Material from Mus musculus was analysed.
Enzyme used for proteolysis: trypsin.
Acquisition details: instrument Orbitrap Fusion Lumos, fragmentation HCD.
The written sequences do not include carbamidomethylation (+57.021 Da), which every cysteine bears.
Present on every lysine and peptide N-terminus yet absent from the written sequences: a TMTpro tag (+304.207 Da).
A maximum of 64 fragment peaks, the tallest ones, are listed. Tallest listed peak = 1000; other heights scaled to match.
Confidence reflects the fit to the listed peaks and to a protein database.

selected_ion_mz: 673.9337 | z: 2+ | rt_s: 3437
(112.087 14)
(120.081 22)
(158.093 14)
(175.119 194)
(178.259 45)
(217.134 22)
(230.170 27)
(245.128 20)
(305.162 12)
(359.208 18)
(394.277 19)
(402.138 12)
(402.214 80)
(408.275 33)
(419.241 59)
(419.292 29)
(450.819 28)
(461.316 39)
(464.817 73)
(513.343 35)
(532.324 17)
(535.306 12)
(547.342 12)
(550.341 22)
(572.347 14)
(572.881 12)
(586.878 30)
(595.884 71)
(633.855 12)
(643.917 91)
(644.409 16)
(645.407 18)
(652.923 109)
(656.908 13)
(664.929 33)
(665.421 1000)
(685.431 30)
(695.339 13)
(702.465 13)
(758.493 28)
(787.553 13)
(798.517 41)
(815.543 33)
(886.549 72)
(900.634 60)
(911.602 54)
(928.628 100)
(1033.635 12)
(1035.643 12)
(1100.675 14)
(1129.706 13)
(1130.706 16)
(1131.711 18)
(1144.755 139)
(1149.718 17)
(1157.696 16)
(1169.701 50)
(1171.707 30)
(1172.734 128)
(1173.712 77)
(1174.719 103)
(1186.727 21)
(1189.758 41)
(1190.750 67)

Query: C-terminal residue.
R, that is, arginine.

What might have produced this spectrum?
RQILLPFR
Confidence: 99%

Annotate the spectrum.
112.087  immonium R-17
120.081  immonium F
158.093  y1-17
175.119  y1
217.134  internal-PF-28
245.128  internal-PF
305.162  y2-17
402.214  y3-17
408.275  b4^2
419.241  y3
461.316  b1
464.817  b5^2
513.343  b6^2
532.324  y4
572.347  b2-17
586.878  b7^2
645.407  y5
664.929  parent-18^2
665.421  parent-17^2
685.431  b3-17
702.465  b3
758.493  y6
787.553  a4
798.517  b4-17
815.543  b4
886.549  y7
900.634  a5
911.602  b5-17
928.628  b5